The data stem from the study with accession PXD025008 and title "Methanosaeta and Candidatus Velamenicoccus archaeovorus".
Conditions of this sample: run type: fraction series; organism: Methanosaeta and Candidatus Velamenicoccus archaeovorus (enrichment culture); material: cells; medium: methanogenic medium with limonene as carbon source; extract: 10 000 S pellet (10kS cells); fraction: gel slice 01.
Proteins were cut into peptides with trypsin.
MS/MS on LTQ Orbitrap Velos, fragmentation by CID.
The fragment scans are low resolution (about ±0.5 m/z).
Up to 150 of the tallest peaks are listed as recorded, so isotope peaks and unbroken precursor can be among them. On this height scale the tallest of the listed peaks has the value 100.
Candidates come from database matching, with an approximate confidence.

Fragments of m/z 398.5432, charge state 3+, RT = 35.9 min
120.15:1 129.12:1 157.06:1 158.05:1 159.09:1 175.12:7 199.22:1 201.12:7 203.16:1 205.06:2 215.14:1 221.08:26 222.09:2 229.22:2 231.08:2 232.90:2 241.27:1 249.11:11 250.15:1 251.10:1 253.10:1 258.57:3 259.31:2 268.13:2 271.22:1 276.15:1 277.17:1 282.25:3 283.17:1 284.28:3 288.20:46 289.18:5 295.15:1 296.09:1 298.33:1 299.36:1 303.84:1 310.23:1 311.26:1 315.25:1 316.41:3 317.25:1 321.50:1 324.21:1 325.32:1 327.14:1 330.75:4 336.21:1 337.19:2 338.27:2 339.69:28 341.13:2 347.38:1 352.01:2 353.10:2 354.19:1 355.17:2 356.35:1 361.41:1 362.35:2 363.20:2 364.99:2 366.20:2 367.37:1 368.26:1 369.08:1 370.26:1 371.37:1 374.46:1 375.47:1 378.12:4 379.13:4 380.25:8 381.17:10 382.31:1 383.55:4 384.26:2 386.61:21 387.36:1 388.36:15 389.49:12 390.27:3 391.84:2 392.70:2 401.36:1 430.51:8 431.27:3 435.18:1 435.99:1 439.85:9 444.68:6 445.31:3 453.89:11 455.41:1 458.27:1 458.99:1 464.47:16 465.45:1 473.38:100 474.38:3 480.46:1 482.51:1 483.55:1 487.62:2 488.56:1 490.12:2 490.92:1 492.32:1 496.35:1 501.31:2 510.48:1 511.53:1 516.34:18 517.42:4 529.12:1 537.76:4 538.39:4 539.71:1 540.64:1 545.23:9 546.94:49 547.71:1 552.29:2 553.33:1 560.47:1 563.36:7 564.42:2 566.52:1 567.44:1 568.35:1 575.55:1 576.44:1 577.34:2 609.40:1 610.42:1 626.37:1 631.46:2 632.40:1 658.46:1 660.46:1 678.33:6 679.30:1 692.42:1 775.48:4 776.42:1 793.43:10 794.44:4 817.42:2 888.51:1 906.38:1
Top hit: TFKDADDLIR, 0.99
Residues the ladder does not order: K3-A5
Peaks accounted for:
175.12: y1
201.12: y3²⁺
221.08: a2
249.11: b2
282.25: b5²⁺
288.20: y2
316.41: y5²⁺
339.69: b6²⁺
384.26: y3-NH3
388.36: b7-H2O²⁺
453.89: b8²⁺
464.47: y8-H2O²⁺
473.38: y8²⁺
516.34: y4
517.42: y4+i
545.23: b5-H2O
546.94: y9²⁺
563.36: b5
564.42: b5+i
631.46: y5
632.40: y5+i
678.33: b6
679.30: b6+i
793.43: b7
794.44: b7+i